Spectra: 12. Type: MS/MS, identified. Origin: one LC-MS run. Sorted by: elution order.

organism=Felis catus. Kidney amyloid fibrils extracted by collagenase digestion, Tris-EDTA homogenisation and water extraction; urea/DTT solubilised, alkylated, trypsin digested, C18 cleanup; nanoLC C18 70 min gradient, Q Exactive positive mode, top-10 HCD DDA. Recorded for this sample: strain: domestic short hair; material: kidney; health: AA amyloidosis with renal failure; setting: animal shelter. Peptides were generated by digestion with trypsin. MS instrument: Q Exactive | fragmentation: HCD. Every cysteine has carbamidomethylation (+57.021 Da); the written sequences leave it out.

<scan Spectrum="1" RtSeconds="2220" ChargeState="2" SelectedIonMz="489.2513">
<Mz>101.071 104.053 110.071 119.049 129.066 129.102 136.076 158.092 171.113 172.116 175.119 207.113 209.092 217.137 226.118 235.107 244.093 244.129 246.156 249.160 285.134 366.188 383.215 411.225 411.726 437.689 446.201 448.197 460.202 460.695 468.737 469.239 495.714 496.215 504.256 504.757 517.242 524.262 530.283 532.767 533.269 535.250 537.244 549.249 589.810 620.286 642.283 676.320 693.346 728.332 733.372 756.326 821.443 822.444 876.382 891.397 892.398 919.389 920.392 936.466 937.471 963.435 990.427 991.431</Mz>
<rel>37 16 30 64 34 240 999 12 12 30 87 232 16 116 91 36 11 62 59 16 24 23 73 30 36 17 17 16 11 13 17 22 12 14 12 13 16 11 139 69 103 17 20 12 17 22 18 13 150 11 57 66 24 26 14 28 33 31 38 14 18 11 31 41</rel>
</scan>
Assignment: MILASDAEK - probable, 90%
Peak labels:
| m/z | ion |
|---|---|
| 549.249 | y5 |
| 620.286 | y6 |
| 733.372 | y7 |
| 129.102 | y1-18 |
| 217.137 | a2 |
| 104.053 | immonium M |

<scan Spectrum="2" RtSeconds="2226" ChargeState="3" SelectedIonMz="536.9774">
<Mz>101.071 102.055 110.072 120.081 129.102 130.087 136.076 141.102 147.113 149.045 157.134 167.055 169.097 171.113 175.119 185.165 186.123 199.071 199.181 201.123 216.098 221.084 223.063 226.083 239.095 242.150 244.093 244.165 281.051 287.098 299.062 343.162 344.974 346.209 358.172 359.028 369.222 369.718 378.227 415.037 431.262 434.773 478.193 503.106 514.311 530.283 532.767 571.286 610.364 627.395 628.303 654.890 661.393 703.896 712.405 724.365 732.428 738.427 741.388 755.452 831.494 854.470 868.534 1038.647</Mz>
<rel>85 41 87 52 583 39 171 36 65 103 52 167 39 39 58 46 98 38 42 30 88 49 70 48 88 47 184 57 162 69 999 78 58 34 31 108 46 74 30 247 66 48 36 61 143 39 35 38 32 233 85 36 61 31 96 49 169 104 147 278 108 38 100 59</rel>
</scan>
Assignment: GKDGNVGLIQLNRPK - secure, 99%
Peak labels:
| m/z | ion |
|---|---|
| 147.113 | y1 |
| 244.165 | y2 |
| 514.311 | y4 |
| 627.395 | y5 |
| 755.452 | y6 |
| 378.227 | y6^2 |
| 868.534 | y7 |
| 434.773 | y7^2 |
| 1038.647 | y9 |
| 654.890 | y12^2 |
| 712.405 | y13^2 |
| 186.123 | b2 |
| 358.172 | b4 |
| 571.286 | b6 |
| 628.303 | b7 |
| 741.388 | b8 |
| 854.470 | b9 |
| 129.102 | y1-18 |
| 130.087 | y1-17 |
| 610.364 | y5-17 |
| 738.427 | y6-17 |
| 369.718 | y6-17^2 |
| 703.896 | y13-17^2 |
| 169.097 | b2-17 |
| 724.365 | b8-17 |
| 287.098 | int. DGN |
| 101.071 | immonium Q |
Likely co-fragmented peptide: NEVATLTAAGK, 2+, precursor 537.79. Ions: b2 244.093, b3 343.162, y4 346.209, y8 732.428, y9 831.494

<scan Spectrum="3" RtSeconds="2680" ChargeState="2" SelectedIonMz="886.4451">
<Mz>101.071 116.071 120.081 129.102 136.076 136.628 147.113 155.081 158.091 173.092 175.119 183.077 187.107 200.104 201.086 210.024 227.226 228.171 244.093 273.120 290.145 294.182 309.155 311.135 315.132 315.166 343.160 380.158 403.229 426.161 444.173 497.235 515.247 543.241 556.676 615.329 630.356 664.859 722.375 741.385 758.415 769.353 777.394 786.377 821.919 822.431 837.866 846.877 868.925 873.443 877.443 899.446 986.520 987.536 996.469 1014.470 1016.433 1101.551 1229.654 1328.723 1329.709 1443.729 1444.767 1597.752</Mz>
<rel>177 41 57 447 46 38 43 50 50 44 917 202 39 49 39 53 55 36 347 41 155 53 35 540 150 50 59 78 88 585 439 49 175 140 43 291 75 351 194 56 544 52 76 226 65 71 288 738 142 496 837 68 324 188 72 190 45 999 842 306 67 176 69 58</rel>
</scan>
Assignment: EAQDVKDIDQNLIDR - secure, 99%
Peak labels:
| m/z | ion |
|---|---|
| 175.119 | y1 |
| 290.145 | y2 |
| 403.229 | y3 |
| 630.356 | y5 |
| 758.415 | y6 |
| 873.443 | y7 |
| 986.520 | y8 |
| 1101.551 | y9 |
| 1229.654 | y10 |
| 615.329 | y10^2 |
| 1328.723 | y11 |
| 664.859 | y11^2 |
| 1443.729 | y12 |
| 722.375 | y12^2 |
| 821.919 | y14^2 |
| 201.086 | b2 |
| 444.173 | b4 |
| 543.241 | b5 |
| 899.446 | b8 |
| 1014.470 | b9 |
| 1597.752 | b14 |
| 158.091 | y1-17 |
| 273.120 | y2-17 |
| 741.385 | y6-17 |
| 777.394 | y13-18^2 |
| 183.077 | b2-18 |
| 311.135 | b3-18 |
| 426.161 | b4-18 |
| 996.469 | b9-18 |
| 173.092 | a2 |
| 515.247 | a5 |
| 877.443 | prec-18^2 |
| 200.104 | int. AQ |
| 228.171 | int. VK |
| 244.093 | int. QD |
| 315.132 | int. AQD |
| 343.160 | int. QDV |
| 101.071 | immonium Q |

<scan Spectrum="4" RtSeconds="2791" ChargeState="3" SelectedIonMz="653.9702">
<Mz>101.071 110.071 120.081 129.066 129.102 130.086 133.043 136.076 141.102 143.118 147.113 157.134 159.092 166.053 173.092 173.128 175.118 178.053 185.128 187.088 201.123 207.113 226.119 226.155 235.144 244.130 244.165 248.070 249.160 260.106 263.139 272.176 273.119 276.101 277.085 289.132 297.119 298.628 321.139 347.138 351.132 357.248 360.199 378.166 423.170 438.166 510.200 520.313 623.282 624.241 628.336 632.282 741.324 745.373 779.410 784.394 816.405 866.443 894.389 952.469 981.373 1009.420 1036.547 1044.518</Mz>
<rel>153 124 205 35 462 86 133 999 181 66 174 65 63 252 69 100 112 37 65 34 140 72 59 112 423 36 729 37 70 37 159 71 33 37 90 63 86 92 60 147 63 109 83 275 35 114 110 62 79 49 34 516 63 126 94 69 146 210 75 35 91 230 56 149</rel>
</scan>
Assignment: CKDGYQGDGLSCVYIPK - secure, 99%
Peak labels:
| m/z | ion |
|---|---|
| 147.113 | y1 |
| 244.165 | y2 |
| 357.248 | y3 |
| 520.313 | y4 |
| 779.410 | y6 |
| 866.443 | y7 |
| 1036.547 | y9 |
| 289.132 | b2 |
| 624.241 | b5 |
| 981.373 | b9 |
| 129.102 | y1-18 |
| 130.086 | y1-17 |
| 226.155 | y2-18 |
| 133.043 | a1 |
| 347.138 | int. SCV |
| 423.170 | int. CVY |
| 510.200 | int. SCVY |
| 101.071 | immonium Q |
| 136.076 | immonium Y |

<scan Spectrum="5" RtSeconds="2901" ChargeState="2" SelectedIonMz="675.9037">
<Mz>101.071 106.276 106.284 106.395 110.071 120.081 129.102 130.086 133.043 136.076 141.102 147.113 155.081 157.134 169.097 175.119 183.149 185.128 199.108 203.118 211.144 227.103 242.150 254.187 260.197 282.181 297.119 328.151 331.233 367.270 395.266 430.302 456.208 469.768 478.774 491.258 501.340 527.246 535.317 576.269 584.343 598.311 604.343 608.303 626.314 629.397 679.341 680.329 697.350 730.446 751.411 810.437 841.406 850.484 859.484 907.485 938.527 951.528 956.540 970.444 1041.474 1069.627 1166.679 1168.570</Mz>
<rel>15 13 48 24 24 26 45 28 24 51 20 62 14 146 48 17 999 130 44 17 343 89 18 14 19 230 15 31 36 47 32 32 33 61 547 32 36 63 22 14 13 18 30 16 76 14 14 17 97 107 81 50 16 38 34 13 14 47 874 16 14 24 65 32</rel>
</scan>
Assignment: LAPIPETQAVAIK - secure, 99%
Peak labels:
| m/z | ion |
|---|---|
| 147.113 | y1 |
| 260.197 | y2 |
| 331.233 | y3 |
| 430.302 | y4 |
| 501.340 | y5 |
| 629.397 | y6 |
| 730.446 | y7 |
| 859.484 | y8 |
| 956.540 | y9 |
| 478.774 | y9^2 |
| 1069.627 | y10 |
| 535.317 | y10^2 |
| 1166.679 | y11 |
| 185.128 | b2 |
| 282.181 | b3 |
| 395.266 | b4 |
| 129.102 | y1-18 |
| 130.086 | y1-17 |
| 938.527 | y9-18 |
| 469.768 | y9-18^2 |
| 157.134 | a2 |
| 254.187 | a3 |
| 367.270 | a4 |
| 141.102 | int. AP-28 |
| 169.097 | int. AP |
| 183.149 | int. PI-28 |
| 199.108 | int. PE-28 |
| 211.144 | int. PI |
| 227.103 | int. PE |
| 328.151 | int. PET |
| 456.208 | int. PETQ |
| 527.246 | int. PETQA |
| 626.314 | int. PETQAV |
| 101.071 | immonium Q |
Likely co-fragmented peptide: LAGCTVFITGASR, 2+, precursor 676.85. Ions: y1 175.119, b3 242.150, y5 491.258, y6 604.343, y7 751.411, y8 850.484, y9 951.528, y11 1168.570

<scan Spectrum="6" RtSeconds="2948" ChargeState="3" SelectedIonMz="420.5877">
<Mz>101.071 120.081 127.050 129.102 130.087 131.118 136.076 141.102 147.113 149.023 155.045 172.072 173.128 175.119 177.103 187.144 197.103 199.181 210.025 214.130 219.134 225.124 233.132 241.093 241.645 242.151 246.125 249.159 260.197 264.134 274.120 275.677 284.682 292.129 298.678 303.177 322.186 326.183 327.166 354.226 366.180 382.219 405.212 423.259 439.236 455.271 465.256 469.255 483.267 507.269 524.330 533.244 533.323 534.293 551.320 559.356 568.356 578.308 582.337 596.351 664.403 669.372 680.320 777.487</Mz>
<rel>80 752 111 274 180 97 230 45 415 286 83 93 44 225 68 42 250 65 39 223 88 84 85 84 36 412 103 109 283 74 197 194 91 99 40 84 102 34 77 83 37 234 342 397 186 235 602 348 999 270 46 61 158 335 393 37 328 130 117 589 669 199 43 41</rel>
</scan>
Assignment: GRPATILQYLK - secure, 99%
Peak labels:
| m/z | ion |
|---|---|
| 147.113 | y1 |
| 260.197 | y2 |
| 423.259 | y3 |
| 551.320 | y4 |
| 664.403 | y5 |
| 777.487 | y6 |
| 214.130 | b2 |
| 382.219 | b4 |
| 483.267 | b5 |
| 596.351 | b6 |
| 298.678 | b6^2 |
| 129.102 | y1-18 |
| 130.087 | y1-17 |
| 534.293 | y4-17 |
| 197.103 | b2-17 |
| 465.256 | b5-18 |
| 233.132 | b5-18^2 |
| 354.226 | a4 |
| 455.271 | a5 |
| 568.356 | a6 |
| 242.151 | int. LQ |
| 264.134 | int. QY-28 |
| 292.129 | int. QY |
| 405.212 | int. LQY |
| 101.071 | immonium Q |
| 136.076 | immonium Y |

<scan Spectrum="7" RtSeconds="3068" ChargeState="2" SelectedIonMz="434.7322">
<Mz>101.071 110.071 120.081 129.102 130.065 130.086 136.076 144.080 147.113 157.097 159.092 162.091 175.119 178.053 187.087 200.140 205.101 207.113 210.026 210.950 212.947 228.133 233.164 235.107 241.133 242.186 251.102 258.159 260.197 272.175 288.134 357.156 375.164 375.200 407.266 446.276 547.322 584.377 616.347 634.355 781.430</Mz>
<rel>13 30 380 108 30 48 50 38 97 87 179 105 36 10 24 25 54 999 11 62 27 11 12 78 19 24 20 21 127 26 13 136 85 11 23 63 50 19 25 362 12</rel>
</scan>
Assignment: SFSTWLK - secure, 99%
Peak labels:
| m/z | ion |
|---|---|
| 147.113 | y1 |
| 260.197 | y2 |
| 446.276 | y3 |
| 547.322 | y4 |
| 634.355 | y5 |
| 781.430 | y6 |
| 235.107 | b2 |
| 129.102 | y1-18 |
| 130.086 | y1-17 |
| 242.186 | y2-18 |
| 616.347 | y5-18 |
| 207.113 | a2 |
| 288.134 | int. TW |
| 357.156 | int. STW-18 |
| 375.164 | int. STW |
| 120.081 | immonium F |
| 159.092 | immonium W |

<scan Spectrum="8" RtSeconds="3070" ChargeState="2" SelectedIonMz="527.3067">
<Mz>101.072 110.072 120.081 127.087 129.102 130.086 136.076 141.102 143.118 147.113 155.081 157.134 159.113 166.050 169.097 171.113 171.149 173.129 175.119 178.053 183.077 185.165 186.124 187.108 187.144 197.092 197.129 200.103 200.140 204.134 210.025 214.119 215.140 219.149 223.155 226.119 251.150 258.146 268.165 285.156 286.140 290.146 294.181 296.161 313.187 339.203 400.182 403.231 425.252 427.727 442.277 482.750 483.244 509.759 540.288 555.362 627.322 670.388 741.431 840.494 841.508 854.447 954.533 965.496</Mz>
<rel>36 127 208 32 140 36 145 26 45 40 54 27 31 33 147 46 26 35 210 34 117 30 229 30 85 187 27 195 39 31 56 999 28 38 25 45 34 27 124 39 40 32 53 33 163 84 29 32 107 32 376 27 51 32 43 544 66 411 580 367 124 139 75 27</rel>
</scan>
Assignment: VNVADLPGLR - secure, 99%
Peak labels:
| m/z | ion |
|---|---|
| 175.119 | y1 |
| 442.277 | y4 |
| 555.362 | y5 |
| 670.388 | y6 |
| 741.431 | y7 |
| 840.494 | y8 |
| 954.533 | y9 |
| 214.119 | b2 |
| 313.187 | b3 |
| 425.252 | y4-17 |
| 197.092 | b2-17 |
| 296.161 | b3-17 |
| 186.124 | a2 |
| 127.087 | int. PG-28 |
| 143.118 | int. VA-28 |
| 155.081 | int. PG |
| 171.113 | int. VA |
| 268.165 | int. LPG |
| 285.156 | int. NVA |
| 286.140 | int. VAD |
| 400.182 | int. NVAD |

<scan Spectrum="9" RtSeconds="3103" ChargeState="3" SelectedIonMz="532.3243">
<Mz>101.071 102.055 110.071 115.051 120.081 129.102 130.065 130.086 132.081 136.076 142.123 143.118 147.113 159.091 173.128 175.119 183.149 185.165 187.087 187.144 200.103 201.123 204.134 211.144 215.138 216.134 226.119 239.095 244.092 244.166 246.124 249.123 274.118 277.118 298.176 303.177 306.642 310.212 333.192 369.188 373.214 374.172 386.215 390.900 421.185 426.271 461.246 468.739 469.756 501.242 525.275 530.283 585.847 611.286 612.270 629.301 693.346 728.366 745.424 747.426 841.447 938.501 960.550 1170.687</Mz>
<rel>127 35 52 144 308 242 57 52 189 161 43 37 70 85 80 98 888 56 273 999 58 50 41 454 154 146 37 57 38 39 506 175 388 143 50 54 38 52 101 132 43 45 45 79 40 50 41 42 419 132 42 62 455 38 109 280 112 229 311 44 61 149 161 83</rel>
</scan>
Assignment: TIPIPISKPPVFTGK - probable, 90%
Peak labels:
| m/z | ion |
|---|---|
| 147.113 | y1 |
| 204.134 | y2 |
| 745.424 | y7 |
| 373.214 | y7^2 |
| 960.550 | y9 |
| 1170.687 | y11 |
| 585.847 | y11^2 |
| 215.138 | b2 |
| 129.102 | y1-18 |
| 130.086 | y1-17 |
| 187.144 | a2 |
| 298.176 | int. PIS |
| 426.271 | int. PISK |
| 120.081 | immonium F |

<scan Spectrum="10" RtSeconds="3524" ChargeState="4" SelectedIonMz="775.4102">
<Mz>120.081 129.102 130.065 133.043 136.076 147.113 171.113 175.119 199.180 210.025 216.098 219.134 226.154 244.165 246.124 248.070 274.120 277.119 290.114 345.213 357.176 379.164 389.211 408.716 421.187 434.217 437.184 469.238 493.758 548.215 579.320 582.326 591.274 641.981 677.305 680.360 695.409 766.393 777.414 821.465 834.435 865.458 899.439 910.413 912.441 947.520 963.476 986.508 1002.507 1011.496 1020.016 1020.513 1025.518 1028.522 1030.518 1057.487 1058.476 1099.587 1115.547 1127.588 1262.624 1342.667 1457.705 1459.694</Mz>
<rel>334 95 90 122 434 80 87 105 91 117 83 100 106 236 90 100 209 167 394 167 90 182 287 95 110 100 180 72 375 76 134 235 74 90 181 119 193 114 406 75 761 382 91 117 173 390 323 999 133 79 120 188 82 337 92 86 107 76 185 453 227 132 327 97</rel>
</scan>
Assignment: AYLRDFVYVSQDPKDQLLLGPTYATPK - secure, 99%
Peak labels:
| m/z | ion |
|---|---|
| 147.113 | y1 |
| 244.165 | y2 |
| 345.213 | y3 |
| 579.320 | y5 |
| 680.360 | y6 |
| 777.414 | y7 |
| 389.211 | y7^2 |
| 834.435 | y8 |
| 947.520 | y9 |
| 821.465 | y15^2 |
| 766.393 | b6 |
| 865.458 | b7 |
| 1028.522 | b8 |
| 1127.588 | b9 |
| 1342.667 | b11 |
| 1457.705 | b12 |
| 899.439 | b15^2 |
| 963.476 | b16^2 |
| 1020.016 | b17^2 |
| 129.102 | y1-18 |
| 226.154 | y2-18 |
| 408.716 | y8-18^2 |
| 1011.496 | b8-17 |
| 1099.587 | a9 |
| 171.113 | int. LG |
| 216.098 | int. SQ |
| 357.176 | int. DQL |
| 469.238 | int. QDPK |
| 582.326 | int. PKDQL |
| 695.409 | int. PKDQLL |
| 120.081 | immonium F |
| 136.076 | immonium Y |
| 1020.513 | b17^2 iso1 |

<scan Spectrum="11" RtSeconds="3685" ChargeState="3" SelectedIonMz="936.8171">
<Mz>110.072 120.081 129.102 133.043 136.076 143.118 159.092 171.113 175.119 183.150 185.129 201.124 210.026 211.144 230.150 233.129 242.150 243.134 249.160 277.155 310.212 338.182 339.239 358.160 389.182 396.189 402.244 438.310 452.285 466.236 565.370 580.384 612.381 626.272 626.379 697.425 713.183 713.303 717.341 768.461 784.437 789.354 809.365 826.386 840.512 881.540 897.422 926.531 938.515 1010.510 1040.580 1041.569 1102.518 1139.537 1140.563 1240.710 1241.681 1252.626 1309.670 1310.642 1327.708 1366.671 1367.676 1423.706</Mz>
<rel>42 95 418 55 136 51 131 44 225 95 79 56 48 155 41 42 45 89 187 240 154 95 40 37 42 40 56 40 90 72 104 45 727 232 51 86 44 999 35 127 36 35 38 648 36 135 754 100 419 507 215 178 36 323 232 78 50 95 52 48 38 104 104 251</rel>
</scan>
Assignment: STKPIVAAISGSCLGGGLELAISCQYR - secure, 99%
Peak labels:
| m/z | ion |
|---|---|
| 175.119 | y1 |
| 338.182 | y2 |
| 466.236 | y3 |
| 626.272 | y4 |
| 713.303 | y5 |
| 826.386 | y6 |
| 897.422 | y7 |
| 1010.510 | y8 |
| 1139.537 | y9 |
| 1252.626 | y10 |
| 1309.670 | y11 |
| 1366.671 | y12 |
| 1423.706 | y13 |
| 159.092 | b3^2 |
| 626.379 | b6 |
| 697.425 | b7 |
| 768.461 | b8 |
| 881.540 | b9 |
| 809.365 | y6-17 |
| 143.118 | int. VA-28 |
| 171.113 | int. VA |
| 183.150 | int. PI-28 |
| 185.129 | int. AI |
| 201.124 | int. IS |
| 211.144 | int. PI |
| 230.150 | int. TK |
| 242.150 | int. VAA |
| 243.134 | int. LE |
| 310.212 | int. PIV |
| 339.239 | int. KPI |
| 438.310 | int. KPIV |
| 452.285 | int. PIVAA |
| 565.370 | int. PIVAAI |
| 133.043 | immonium C(cam) |
| 136.076 | immonium Y |
| 1367.676 | y12 iso1 |

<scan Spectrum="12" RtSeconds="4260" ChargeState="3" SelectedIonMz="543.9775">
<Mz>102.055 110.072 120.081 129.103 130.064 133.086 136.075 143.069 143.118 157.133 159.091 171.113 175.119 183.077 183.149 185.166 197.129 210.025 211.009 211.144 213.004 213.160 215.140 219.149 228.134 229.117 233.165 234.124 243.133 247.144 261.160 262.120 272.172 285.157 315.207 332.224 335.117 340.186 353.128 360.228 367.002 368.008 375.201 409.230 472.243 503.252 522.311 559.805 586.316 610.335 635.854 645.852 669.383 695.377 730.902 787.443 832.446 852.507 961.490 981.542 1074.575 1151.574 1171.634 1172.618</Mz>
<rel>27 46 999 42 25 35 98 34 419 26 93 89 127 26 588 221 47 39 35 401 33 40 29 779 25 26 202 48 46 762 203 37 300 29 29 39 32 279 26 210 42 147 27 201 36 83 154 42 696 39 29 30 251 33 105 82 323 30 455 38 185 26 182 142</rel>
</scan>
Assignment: VFLVPLEYFLHPR - secure, 99%
Peak labels:
| m/z | ion |
|---|---|
| 175.119 | y1 |
| 272.172 | y2 |
| 409.230 | y3 |
| 522.311 | y4 |
| 669.383 | y5 |
| 832.446 | y6 |
| 961.490 | y7 |
| 1074.575 | y8 |
| 1171.634 | y9 |
| 586.316 | y9^2 |
| 635.854 | y10^2 |
| 247.144 | b2 |
| 360.228 | b3 |
| 472.243 | y7-18^2 |
| 219.149 | a2 |
| 183.149 | int. PL-28 |
| 185.166 | int. LV-28 |
| 197.129 | int. VP |
| 211.144 | int. PL |
| 213.160 | int. LV |
| 215.140 | int. LE-28 |
| 233.165 | int. FL-28 |
| 243.133 | int. LE |
| 261.160 | int. FL |
| 340.186 | int. PLE |
| 503.252 | int. PLEY |
| 102.055 | immonium E |
| 110.072 | immonium H |
| 120.081 | immonium F |
| 136.075 | immonium Y |